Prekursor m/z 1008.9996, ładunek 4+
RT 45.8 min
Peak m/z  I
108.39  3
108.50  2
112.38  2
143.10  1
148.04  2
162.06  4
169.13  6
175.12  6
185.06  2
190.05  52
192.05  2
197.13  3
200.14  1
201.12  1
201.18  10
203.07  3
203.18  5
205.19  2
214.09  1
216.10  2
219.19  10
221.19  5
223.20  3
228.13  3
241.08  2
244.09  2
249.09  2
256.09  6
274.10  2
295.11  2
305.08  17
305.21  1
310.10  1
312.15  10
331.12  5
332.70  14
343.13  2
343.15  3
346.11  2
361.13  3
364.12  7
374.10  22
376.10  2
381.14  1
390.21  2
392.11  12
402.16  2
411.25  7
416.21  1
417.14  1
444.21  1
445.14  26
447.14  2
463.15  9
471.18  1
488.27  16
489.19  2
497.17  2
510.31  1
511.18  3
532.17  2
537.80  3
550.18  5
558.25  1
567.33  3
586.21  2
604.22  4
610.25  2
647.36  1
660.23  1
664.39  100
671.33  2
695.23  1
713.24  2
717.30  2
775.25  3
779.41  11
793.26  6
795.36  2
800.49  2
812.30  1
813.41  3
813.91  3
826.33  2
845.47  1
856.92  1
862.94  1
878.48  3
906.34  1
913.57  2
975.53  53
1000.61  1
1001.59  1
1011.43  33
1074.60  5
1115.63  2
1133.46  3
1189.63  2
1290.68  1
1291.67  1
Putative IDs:
  [Acetyl]-M[Oxidation]DSASQDINLNSPNK[iTRAQ8plex]GVLSDFM[Oxidation]TDVPVDPGVVHR (prob. 0.90)
Modifications: acetylation on the N-terminus, oxidation on M1, an iTRAQ 8-plex tag on K15 and oxidation on M22
Theoretical neutral mass: 4031.9512 Da
Intensity explained: 77%
Bonds covered: 18 of 33
Observed mass: 4031.969 Da
Residues whose order the peaks leave open: Q6-D7, N9-M22, V32-H33
Ions assigned: 664.39: y6, 975.53: y9, 190.05: b1, 445.14: b4-H2O, 374.10: b3-H2O, 305.08: b2, 488.27: y9++, 332.70: y6++, 392.11: b3, 779.41: y7, 312.15: int DVP, 463.15: b4, 411.25: y3, 364.12: a3, 793.26: b7, 169.13: int VP-CO, 256.09: int DSA-H2O, 175.12: y1, 550.18: b5, 1074.60: y10, 331.12: int SQD, 162.06: a1, 567.33: y5, 203.07: int DS, 197.13: int VP, 537.80: y10++, 775.25: b7-H2O, 878.48: y8, 511.18: int DFM[Oxidation]T, 361.13: int DSAS, 228.13: int IN, 343.15: int DIN, 532.17: b5-H2O, 497.17: int SDFM[Oxidation], 241.08: b2-CH4SO, 216.10: int SQ, 402.16: int ASQD, 249.09: int M[Oxidation]T, 1189.63: y11, 390.21: y7++, 185.06: int DS-H2O, 274.10: int DSA, 295.11: int FM[Oxidation], 800.49: int PNK[iTRAQ8plex]GV, 244.09: int QD, 913.57: int PNK[iTRAQ8plex]GVL, 906.34: b8, 444.21: int SQDI, 305.21: tag ion, 647.36: y6-NH3, 200.14: int IN-CO, 1291.67: y12 M+1, 1290.68: y12, 660.23: b6-H2O, 510.31: y4, 201.12: int LS

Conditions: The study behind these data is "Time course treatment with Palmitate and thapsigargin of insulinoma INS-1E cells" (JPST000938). organism=Rattus rattus. Sample details: material: INS-1E insulinoma cells; strain: INS-1E. Digestion: trypsin. Instrument used: LTQ Orbitrap Velos. Fragmentation used: HCD.